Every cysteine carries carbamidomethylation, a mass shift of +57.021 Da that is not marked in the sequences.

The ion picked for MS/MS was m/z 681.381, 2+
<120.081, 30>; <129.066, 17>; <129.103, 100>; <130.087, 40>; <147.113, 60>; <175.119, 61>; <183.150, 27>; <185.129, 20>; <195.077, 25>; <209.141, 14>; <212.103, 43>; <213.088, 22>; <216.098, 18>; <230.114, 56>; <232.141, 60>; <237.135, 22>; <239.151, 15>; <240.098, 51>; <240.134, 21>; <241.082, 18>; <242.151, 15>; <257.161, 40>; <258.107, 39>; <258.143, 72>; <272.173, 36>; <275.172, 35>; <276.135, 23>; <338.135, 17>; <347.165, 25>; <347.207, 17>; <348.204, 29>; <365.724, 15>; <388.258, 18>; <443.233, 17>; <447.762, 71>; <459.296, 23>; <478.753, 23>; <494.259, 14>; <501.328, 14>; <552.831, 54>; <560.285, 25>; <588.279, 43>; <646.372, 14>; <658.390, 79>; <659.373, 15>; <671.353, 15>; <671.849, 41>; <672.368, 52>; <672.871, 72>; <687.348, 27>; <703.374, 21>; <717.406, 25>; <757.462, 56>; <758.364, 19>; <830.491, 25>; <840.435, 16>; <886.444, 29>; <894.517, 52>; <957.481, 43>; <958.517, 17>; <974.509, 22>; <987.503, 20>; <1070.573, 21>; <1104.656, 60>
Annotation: 147.113 = y1 +K, 275.172 = y2 +Q, 388.258 = y3 +L, 459.296 = y4 +A, 658.390 = y6 +AQ, 757.462 = y7 +V, 894.517 = y8 +H, 447.762 = y8++, 1104.656 = y10 +PL, 552.831 = y10++, 258.107 = b2 +QE, 974.509 = b9, 129.103 = y1-H2O, 130.087 = y1-NH3, 257.161 = y2-H2O, 258.143 = y2-NH3, 240.098 = b2-H2O, 241.082 = b2-NH3, 338.135 = b3-NH3, 588.279 = b5-NH3, 687.348 = b6-NH3, 886.444 = b8-NH3, 443.233 = b8-H2O++, 957.481 = b9-NH3, 478.753 = b9-H2O++, 1070.573 = b10-NH3, 230.114 = a2, 672.871 = prec-NH3++, 185.129 = internal AL, 209.141 = internal HV-CO, 237.135 = internal HV, 242.151 = internal LQ, 348.204 = internal PLH, 646.372 = internal PLHVAQ
Assignment: QEPLHVAQALQK
Estimated probability: 0.99
PTMs: none
Source protein: Plasminogen activator inhibitor 1 (SERPINE1, P05121)
Cleavage: one end was not made by the enzyme
Order taken from the database: Q1-E2, P3-L4, A7-Q8

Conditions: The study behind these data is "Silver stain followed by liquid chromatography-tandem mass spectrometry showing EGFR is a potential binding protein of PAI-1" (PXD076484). Organism: Homo sapiens. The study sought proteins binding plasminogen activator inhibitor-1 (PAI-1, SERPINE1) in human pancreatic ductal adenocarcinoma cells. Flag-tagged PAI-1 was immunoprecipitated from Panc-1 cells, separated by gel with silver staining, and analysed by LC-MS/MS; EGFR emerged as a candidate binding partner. Conditions of this sample: strain: Panc-1; material: pancreatic ductal adenocarcinoma cells; treatment: pull-down with bait Flag-PAI-1; extract: anti-Flag immunoprecipitate. Digested with trypsin. Peptides were fragmented with HCD and the spectra were recorded on Q Exactive Plus.